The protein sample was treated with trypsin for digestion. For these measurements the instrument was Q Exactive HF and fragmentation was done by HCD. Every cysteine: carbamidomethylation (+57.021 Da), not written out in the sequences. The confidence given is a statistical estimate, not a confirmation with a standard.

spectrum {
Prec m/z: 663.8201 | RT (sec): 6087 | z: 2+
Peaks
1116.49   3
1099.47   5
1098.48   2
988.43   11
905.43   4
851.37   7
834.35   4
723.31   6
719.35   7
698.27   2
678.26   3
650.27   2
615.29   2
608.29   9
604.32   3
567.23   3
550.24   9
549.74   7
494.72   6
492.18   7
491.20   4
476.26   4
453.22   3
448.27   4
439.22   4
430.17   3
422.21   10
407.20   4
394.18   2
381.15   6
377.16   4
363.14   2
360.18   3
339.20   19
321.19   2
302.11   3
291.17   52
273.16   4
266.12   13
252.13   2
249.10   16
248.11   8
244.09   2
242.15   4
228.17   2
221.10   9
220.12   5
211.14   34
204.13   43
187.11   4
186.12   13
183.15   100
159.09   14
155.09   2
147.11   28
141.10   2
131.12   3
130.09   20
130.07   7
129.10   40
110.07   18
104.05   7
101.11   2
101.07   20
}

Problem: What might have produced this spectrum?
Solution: PIQHQDWMSGK
Estimated confidence: 0.90
Other candidates: none close

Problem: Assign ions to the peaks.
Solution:
* 147.11 = y1
* 204.13 = y2
* 291.17 = y3
* 422.21 = y4
* 608.29 = y5
* 723.31 = y6
* 851.37 = y7
* 988.43 = y8
* 494.72 = y8++
* 1116.49 = y9
* 615.29 = y10++
* 211.14 = b2
* 339.20 = b3
* 476.26 = b4
* 604.32 = b5
* 719.35 = b6
* 360.18 = b6++
* 905.43 = b7
* 453.22 = b7++
* 129.10 = y1-H2O
* 130.09 = y1-NH3
* 186.12 = y2-H2O
* 187.11 = y2-NH3
* 273.16 = y3-H2O
* 834.35 = y7-NH3
* 1098.48 = y9-H2O
* 1099.47 = y9-NH3
* 549.74 = y9-H2O++
* 550.24 = y9-NH3++
* 321.19 = b3-H2O
* 183.15 = a2
* 448.27 = a4
* 242.15 = int(IQ)
* 244.09 = int(QD)
* 266.12 = int(QH)
* 302.11 = int(DW)
* 381.15 = int(HQD)
* 394.18 = int(QHQ)
* 430.17 = int(QDW)
* 567.23 = int(HQDW)
* 101.07 = Imm-Q
* 101.11 = Imm-K
* 104.05 = Imm-M
* 110.07 = Imm-H
* 159.09 = Imm-W

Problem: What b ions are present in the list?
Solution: b2, b3, b4, b5, b6 and b7.

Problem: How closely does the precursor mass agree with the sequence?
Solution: The deviation from the calculated m/z of 663.8166 is +5.3 ppm.